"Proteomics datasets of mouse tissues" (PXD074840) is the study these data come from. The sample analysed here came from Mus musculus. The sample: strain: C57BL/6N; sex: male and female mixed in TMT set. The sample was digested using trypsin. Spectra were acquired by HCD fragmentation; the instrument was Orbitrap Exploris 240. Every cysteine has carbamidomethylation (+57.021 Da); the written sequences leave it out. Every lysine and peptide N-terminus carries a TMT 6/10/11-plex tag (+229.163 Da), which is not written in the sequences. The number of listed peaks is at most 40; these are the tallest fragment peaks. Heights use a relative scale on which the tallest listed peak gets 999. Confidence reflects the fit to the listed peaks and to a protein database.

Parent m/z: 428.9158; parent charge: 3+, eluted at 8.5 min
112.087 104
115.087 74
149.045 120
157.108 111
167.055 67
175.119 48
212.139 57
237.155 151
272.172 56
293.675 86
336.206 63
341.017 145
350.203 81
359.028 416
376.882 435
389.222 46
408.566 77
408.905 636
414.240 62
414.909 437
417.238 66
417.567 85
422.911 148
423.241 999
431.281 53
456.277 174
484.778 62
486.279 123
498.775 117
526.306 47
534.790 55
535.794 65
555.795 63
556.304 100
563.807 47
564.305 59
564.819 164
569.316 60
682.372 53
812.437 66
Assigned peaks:
175.12	y1 +R
272.17	y2 +P
293.68	y5^2 +TGR
812.44	y7 +PE
484.78	y8^2 +R
237.16	b2^2 +SR
350.20	b4^2 +PE
157.11	y1-18
569.32	y5-17
456.28	b2-17
682.37	b4-17
498.78	b7-17^2
422.91	p-18^3
423.24	p-17^3
112.09	imm. R-17
Rank 1: SRPETGRPR (high, 99%)
Chemical formula: C50[13C]4H94N19[15N]O16
Theoretical neutral mass: 1283.7261 Da
Explained intensity: 39%
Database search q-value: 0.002
Order not shown by the fragments: P3-E4, T5-R7